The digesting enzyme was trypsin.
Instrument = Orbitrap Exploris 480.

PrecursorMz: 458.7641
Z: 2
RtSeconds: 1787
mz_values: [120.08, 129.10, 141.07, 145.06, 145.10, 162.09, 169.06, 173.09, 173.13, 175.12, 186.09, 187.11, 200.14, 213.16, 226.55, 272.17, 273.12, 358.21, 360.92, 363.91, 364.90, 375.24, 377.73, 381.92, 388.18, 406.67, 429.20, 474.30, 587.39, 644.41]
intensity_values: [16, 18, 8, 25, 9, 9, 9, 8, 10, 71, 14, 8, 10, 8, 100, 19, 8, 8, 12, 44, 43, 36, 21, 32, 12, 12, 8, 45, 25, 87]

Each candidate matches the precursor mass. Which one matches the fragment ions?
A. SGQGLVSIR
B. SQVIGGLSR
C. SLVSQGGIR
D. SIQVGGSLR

Choice A (SGQGLVSIR). b and y ion matches: 7 for A, 2 for B, 1 for C and 2 for D.

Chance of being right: 0.99
Identified fragments: 145.06 [b2], 175.12 [y1], 186.09 [int. GQ], 187.11 [int. VS], 213.16 [int. LV], 273.12 [b3], 358.21 [y3-NH3], 375.24 [y3], 377.73 [y7-H2O++], 474.30 [y4], 587.39 [y5], 644.41 [y6]